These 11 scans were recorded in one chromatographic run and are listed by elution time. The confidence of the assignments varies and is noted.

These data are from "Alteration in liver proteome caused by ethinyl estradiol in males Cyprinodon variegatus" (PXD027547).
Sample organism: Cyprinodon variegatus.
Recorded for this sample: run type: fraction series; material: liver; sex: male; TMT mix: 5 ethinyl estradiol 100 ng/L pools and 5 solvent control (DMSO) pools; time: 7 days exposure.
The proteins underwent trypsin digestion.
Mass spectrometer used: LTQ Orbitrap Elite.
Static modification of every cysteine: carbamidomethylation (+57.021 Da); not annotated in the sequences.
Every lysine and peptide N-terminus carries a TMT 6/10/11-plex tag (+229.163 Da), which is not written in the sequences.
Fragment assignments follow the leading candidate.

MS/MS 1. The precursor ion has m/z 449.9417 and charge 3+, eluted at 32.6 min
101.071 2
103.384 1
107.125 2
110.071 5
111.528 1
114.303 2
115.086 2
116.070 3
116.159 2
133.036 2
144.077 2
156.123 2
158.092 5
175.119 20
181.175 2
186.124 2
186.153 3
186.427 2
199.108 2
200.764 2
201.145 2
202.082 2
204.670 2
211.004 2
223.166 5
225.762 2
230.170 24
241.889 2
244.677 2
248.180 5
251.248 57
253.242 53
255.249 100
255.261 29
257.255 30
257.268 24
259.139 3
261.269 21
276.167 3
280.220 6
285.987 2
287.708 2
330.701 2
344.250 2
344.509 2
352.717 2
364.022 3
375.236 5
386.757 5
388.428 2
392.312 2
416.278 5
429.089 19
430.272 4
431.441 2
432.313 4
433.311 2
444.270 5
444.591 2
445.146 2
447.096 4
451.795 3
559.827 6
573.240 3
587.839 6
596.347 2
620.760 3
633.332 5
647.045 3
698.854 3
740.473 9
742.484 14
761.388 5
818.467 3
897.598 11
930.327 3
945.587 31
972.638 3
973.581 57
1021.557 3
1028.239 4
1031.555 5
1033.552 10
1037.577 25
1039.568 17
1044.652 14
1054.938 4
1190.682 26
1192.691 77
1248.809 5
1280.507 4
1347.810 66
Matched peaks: 101.071 [imm(Q)], 158.092 [y1-NH3], 175.119 [y1], 230.170 [tag ion], 259.139 [y2-NH3], 276.167 [y2], 375.236 [y3], 386.757 [b3++], 430.272 [b4++], 444.270 [parent-NH3+++], 633.332 [y6], 761.388 [y7], 945.587 [a5], 973.581 [b5], 1347.810 [parent]
Candidates, best first:
* KQGSNVTR (confidence 90%)
PTMs: only the fixed ones | Formula: C51[13C]8H104N16[15N]2O17 | Backbone bonds with an ion: 7 of 7

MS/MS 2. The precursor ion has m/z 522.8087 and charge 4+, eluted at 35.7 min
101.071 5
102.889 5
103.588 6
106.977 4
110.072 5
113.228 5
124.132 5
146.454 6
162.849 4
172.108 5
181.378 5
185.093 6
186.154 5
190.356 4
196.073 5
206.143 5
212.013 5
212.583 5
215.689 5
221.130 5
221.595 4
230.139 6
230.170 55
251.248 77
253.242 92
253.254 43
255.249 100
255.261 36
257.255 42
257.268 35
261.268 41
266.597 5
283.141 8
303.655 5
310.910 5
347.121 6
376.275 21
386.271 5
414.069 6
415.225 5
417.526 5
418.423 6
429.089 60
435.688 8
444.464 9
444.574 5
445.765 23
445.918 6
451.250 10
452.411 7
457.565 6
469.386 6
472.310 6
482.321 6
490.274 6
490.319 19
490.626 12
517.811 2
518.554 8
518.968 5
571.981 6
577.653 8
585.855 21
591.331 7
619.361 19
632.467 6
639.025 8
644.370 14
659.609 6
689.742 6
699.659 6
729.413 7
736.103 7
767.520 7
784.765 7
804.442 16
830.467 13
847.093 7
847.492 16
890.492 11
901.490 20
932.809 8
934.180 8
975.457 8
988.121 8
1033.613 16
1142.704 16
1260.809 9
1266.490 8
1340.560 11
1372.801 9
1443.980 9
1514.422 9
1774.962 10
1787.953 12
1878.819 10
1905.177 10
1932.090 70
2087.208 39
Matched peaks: 101.071 [imm(Q)], 230.170 [tag ion], 376.275 [y1], 386.271 [b1], 451.250 [y6++], 472.310 [y2-H2O], 490.319 [y2], 490.626 [b10+++], 518.554 [parent-NH3++++], 585.855 [b7-NH3++], 619.361 [y3], 729.413 [y4-H2O], 804.442 [y5], 830.467 [b6], 901.490 [y6], 1372.801 [y9]
Candidates, best first:
* RQTTGGKPGQENK (confidence 90%)
PTMs: only the fixed ones | Formula: C80[13C]12H157N24[15N]3O27 | Backbone bonds with an ion: 8 of 12

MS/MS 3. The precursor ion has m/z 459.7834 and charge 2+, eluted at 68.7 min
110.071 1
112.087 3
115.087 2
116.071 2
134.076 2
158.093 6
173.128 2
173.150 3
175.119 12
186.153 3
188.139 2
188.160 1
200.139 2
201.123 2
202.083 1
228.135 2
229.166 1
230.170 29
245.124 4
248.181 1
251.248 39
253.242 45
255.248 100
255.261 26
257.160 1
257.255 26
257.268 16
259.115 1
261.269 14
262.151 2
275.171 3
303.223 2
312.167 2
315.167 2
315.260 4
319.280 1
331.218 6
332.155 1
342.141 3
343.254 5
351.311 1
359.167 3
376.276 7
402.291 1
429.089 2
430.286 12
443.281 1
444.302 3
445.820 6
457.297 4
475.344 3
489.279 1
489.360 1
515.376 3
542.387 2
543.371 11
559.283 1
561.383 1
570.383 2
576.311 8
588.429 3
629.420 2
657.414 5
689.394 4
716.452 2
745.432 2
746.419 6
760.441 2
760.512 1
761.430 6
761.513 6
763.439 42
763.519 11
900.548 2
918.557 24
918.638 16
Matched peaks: 112.087 [imm(R-NH3)], 158.093 [y1-NH3], 175.119 [y1], 230.170 [tag ion], 245.124 [y2-NH3], 262.151 [y2], 315.260 [a1], 343.254 [b1], 359.167 [y4-NH3], 402.291 [a2], 430.286 [b2], 489.279 [y5], 515.376 [a3], 543.371 [b3], 559.283 [y6-NH3], 576.311 [y6], 629.420 [a5], 657.414 [b5], 918.557 [parent]
Candidates, best first:
* ISIGGSR (confidence 60%)
* anything else (confidence 40%)

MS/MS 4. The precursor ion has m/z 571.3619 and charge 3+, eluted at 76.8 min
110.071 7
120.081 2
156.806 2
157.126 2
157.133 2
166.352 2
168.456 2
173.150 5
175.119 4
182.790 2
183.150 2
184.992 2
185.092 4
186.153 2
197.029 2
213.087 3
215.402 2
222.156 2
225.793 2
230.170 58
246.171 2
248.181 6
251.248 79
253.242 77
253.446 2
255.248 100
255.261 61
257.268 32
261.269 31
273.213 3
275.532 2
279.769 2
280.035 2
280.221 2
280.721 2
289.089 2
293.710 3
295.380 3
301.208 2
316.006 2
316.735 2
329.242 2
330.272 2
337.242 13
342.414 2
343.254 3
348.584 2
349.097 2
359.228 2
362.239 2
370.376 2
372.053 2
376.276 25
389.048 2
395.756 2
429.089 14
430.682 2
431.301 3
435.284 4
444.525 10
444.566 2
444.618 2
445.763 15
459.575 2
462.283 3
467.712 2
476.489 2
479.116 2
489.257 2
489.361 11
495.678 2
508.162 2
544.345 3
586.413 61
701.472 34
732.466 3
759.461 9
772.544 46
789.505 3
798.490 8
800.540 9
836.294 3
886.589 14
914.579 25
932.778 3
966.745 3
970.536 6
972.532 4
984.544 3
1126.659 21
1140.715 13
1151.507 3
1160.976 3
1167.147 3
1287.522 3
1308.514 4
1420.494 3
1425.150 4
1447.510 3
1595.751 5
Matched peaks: 230.170 [tag ion], 293.710 [y3++], 376.276 [y1], 489.361 [y2], 586.413 [y3], 701.472 [b2], 772.544 [a3], 798.490 [y5], 800.540 [b3], 886.589 [a4], 914.579 [b4], 1126.659 [b6]
Candidates, best first:
* KNVNPDPLK (confidence 80%)
* anything else (confidence 20%)

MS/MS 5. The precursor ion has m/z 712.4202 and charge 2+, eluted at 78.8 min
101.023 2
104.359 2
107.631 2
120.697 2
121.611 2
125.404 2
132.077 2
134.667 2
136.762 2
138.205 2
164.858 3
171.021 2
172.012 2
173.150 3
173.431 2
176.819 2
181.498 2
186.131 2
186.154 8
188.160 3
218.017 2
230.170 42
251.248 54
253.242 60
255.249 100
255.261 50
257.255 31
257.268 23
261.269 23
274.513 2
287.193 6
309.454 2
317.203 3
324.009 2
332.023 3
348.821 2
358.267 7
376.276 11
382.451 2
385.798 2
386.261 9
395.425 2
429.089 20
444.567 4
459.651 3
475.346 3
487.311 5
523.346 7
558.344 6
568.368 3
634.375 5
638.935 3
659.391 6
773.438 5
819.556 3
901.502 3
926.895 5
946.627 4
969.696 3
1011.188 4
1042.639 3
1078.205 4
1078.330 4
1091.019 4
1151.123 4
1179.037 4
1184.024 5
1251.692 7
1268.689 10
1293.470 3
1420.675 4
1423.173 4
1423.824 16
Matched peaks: 230.170 [tag ion], 287.193 [b1], 358.267 [a2], 376.276 [y1], 386.261 [b2], 487.311 [b3], 523.346 [y2], 558.344 [b4], 634.375 [y3-NH3], 659.391 [b5], 773.438 [b6], 901.502 [b7]
Candidates, best first:
* GVTATNQFK (confidence 90%)
PTMs: only the fixed ones | Formula: C58[13C]8H108N14[15N]2O18 | Backbone bonds with an ion: 8 of 8

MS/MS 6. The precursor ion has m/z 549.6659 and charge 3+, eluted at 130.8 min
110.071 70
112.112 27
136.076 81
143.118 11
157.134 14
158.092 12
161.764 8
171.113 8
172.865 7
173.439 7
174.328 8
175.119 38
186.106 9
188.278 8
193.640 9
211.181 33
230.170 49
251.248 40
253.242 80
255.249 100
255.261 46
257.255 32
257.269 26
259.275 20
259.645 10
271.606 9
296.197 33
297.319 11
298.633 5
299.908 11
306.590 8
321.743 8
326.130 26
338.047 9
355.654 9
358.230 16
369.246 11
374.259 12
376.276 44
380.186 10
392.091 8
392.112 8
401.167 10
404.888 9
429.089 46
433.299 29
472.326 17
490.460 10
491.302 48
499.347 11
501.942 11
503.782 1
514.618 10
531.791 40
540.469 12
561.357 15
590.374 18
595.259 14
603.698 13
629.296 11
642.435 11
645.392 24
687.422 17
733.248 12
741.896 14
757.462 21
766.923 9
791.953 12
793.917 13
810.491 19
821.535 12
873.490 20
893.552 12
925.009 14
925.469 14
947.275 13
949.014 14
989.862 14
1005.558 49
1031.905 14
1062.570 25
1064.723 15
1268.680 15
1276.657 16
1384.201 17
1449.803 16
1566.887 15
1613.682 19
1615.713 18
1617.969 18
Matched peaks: 136.076 [imm(Y)], 158.092 [y1-NH3], 175.119 [y1], 193.640 [b1++], 230.170 [tag ion], 472.326 [y4], 499.347 [b2], 531.791 [b7++], 642.435 [y6], 645.392 [b3-NH3], 757.462 [y7], 873.490 [b5-NH3], 1005.558 [b6], 1062.570 [b7]
Candidates, best first:
* RIYIDDGLLALR (confidence 75%)
* anything else (confidence 25%)

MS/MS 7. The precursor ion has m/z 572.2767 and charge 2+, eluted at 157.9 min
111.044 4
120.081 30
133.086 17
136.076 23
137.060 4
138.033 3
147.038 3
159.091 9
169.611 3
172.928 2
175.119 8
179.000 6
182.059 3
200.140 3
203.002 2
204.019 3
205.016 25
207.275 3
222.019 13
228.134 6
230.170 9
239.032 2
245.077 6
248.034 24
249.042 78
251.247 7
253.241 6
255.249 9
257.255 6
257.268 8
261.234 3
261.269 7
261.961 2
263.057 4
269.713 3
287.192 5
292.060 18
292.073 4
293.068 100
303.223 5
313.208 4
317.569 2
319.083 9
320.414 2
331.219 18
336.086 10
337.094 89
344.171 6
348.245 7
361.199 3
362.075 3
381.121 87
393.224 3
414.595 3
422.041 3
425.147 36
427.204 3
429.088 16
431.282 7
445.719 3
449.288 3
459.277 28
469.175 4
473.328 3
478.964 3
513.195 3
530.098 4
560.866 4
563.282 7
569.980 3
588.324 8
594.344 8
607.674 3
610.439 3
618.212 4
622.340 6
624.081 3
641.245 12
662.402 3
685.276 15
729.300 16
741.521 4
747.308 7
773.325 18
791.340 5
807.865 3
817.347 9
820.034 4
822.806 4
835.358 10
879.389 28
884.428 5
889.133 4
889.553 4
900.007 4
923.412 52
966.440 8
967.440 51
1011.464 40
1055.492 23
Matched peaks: no assignments
Candidates, best first: unknown

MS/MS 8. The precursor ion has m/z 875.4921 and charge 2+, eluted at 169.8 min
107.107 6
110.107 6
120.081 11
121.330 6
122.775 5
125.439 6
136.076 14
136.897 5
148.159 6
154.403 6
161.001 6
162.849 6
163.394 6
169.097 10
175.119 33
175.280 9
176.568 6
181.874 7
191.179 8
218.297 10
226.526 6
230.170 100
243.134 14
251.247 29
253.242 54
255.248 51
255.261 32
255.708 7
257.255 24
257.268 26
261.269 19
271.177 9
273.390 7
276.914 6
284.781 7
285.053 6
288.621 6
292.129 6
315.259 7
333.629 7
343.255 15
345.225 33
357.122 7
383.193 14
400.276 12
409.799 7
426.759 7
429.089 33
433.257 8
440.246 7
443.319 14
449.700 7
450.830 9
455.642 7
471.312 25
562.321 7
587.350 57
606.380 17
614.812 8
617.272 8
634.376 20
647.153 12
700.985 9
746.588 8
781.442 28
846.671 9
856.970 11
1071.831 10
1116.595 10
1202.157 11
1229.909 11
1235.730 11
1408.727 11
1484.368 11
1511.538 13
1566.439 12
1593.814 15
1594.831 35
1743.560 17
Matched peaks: 120.081 [imm(F)], 136.076 [imm(Y)], 175.119 [y1], 230.170 [tag ion], 271.177 [y2-NH3], 292.129 [int(GAY)], 315.259 [a1], 343.255 [b1], 345.225 [y3], 383.193 [int(PAVD)], 400.276 [b2], 443.319 [a3], 471.312 [b3], 587.350 [y5], 606.380 [a4], 634.376 [b4], 781.442 [b5], 1116.595 [y10]
Candidates, best first:
* IGAYFPAVDLEGLR (confidence 95%)
PTMs: only the fixed ones | Formula: C79[13C]4H129N18[15N]O22 | Backbone bonds with an ion: 8 of 13

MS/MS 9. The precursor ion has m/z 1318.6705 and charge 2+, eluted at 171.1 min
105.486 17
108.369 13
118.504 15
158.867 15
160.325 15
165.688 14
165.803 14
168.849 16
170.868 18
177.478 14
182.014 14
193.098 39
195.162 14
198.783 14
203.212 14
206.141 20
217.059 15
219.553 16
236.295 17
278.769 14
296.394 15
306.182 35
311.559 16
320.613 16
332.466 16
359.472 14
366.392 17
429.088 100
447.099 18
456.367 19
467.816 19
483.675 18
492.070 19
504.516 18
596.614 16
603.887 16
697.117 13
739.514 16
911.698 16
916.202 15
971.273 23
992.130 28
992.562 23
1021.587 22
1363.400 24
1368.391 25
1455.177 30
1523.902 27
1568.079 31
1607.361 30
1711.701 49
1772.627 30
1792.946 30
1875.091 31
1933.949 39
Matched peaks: no assignments
Candidates, best first: unknown

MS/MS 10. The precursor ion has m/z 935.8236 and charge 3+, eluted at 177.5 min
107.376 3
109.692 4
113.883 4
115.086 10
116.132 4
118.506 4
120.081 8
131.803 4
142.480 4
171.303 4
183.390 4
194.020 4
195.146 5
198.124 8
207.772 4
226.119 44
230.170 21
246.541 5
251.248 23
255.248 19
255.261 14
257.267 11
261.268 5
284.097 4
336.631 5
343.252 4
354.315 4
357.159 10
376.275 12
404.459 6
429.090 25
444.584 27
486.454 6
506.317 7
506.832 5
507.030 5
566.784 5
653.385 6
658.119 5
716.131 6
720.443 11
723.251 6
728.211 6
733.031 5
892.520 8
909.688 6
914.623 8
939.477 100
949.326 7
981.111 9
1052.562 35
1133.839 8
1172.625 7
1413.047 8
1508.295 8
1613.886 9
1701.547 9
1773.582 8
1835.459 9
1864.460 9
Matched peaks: 120.081 [imm(F)], 230.170 [tag ion], 343.252 [b1], 357.159 [int(PQM)], 376.275 [y1], 506.317 [b2], 653.385 [b3], 720.443 [y5], 892.520 [y7], 939.477 [b6], 1052.562 [b7]
Candidates, best first:
* IYFGNDIPQMFVDSGTAGSSIK (confidence 90%)
PTMs: only the fixed ones | Formula: C121[13C]8H199N27[15N]2O38S | Backbone bonds with an ion: 8 of 21

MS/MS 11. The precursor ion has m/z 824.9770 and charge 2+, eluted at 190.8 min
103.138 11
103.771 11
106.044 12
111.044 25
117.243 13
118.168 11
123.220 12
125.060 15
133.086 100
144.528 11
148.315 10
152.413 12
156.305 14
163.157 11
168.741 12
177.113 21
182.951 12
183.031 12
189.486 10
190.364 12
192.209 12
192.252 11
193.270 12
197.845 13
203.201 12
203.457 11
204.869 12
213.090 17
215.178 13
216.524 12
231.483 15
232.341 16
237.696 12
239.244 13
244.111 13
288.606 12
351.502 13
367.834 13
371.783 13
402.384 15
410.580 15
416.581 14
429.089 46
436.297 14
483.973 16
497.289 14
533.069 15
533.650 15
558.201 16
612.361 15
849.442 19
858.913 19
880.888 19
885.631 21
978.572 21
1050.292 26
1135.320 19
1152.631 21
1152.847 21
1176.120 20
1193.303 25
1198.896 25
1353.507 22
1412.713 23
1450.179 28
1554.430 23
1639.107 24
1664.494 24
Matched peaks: no assignments
Candidates, best first: none found